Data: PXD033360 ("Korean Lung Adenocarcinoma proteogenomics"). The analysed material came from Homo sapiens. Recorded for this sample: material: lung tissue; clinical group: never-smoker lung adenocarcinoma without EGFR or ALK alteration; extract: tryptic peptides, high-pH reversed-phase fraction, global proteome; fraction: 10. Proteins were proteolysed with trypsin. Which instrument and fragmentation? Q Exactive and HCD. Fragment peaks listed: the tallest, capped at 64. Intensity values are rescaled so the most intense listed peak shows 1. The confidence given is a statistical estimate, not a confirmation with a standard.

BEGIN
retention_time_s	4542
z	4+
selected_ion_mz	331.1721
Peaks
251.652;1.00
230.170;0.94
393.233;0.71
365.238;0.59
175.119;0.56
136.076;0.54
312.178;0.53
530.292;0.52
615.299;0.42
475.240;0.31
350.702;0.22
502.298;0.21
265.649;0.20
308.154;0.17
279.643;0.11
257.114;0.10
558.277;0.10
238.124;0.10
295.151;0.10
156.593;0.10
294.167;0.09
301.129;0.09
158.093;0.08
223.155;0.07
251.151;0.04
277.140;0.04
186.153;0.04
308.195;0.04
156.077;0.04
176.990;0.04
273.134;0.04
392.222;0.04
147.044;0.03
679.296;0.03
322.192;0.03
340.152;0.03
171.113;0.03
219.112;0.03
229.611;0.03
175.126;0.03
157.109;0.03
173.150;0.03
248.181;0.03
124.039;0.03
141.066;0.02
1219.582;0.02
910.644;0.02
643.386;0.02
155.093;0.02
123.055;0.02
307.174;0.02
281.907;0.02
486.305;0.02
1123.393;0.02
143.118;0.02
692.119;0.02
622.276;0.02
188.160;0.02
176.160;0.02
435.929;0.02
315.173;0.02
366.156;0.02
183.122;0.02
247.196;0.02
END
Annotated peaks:
immonium Y 136.076
int. LG-CO 143.118
y2 2+ 156.593
y1-H2O 157.109
y1-NH3 158.093
int. LG 171.113
y1 175.119
int. HL-CO 223.155
y3-NH3 2+ 229.611
intact tag 230.170
y3 2+ 238.124
int. HL 251.151
b2 2+ 265.649
int. YH-CO 273.134
y2-H2O 294.167
y2-NH3 295.151
int. YH 301.129
y5-CH4SO 2+ 308.154
y2 312.178
parent-CH4SO 4+ 315.173
b3 2+ 322.192
y5 2+ 340.152
b4 2+ 350.702
a1 365.238
b1 393.233
y3 475.240
a2 502.298
b2 530.292
y4-CH4SO 558.277
y5-CH4SO 615.299
y4 622.276
y5 679.296
Peptide call: [TMT6plex]-YHLGM[Oxidation]YHR (confident)
Calculated monoisotopic mass: 1320.6600 Da
Intensity explained: 78%
Backbone bonds with an ion: 7 of 7
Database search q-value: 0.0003
Source protein: 2-oxoglutarate dehydrogenase complex component E1 (OGDH, Q02218)
Position in protein: 349-356
Observed mass: 1320.659 Da
Order taken from the database: none